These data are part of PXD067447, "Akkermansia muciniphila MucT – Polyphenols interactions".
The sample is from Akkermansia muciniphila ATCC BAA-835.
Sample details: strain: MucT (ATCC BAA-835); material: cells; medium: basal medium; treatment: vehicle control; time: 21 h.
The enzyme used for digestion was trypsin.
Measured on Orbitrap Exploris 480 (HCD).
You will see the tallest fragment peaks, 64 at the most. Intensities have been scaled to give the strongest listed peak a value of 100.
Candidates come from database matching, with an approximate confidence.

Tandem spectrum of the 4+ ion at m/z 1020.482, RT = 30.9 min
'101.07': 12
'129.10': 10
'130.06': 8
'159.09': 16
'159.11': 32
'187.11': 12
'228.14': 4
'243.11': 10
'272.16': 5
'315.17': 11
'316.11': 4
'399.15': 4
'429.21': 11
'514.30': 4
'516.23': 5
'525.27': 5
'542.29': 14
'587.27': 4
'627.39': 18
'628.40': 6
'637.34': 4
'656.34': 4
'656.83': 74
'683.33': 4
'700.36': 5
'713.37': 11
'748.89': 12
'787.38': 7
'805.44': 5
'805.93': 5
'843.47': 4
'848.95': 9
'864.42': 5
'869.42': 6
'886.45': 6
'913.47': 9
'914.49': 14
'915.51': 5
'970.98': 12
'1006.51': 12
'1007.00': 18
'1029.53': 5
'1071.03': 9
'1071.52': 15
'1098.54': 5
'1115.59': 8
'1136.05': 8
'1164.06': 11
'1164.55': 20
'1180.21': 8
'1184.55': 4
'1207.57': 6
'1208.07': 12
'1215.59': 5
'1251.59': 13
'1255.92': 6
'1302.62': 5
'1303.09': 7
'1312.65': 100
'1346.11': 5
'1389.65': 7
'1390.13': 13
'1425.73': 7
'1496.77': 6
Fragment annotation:
627.39 y(5)
843.47 y(7) +SE
1029.53 y(9) +DA
1215.59 y(11) +GE
1312.65 y(12) +P
656.83 y(12)++
1425.73 y(13) +I
713.37 y(13)++
1496.77 y(14) +A
748.89 y(14)++
805.44 y(15)++ +I
848.95 y(16)++ +S
913.47 y(17)++ +E
970.98 y(18)++ +D
1006.51 y(19)++ +A
1071.03 y(20)++ +E
1164.06 y(22)++ +GE
1207.57 y(23)++ +S
1346.11 y(26)++ +SCS
187.11 b(2) +SV
315.17 b(3) +Q
429.21 b(4) +N
542.29 b(5) +L
656.34 b(6) +N
787.38 b(7) +M
886.45 b(8) +V
1115.59 b(10) +KT
129.10 y(1)-H2O
525.27 b(5)-NH3
869.42 b(8)-NH3
159.11 a(2)
514.30 a(5)
228.14 internal VQ
243.11 internal QN
272.16 internal SIA
316.11 internal GEE
399.15 internal PGED
101.07 imm. Q
159.09 imm. W
1007.00 y(19)++ isotope
1164.55 y(22)++ isotope
1208.07 y(23)++ isotope
Proposed peptide: SVQNLNMVKTWSSCSSGEEADESIAIPGEDASEPVQRK (prob. 99%)
Monoisotopic mass: 4077.8896 Da
Explained intensity: 78%
Bond coverage: 24 of 37
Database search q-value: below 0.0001
Protein's organism: Akkermansia muciniphila
Precursor neutral mass: 4077.899 Da
Order taken from the database: S1-V2, K9-T10, W11-S12, S13-S15, G17-E18, G28-E29, D30-A31, S32-E33, P34-K38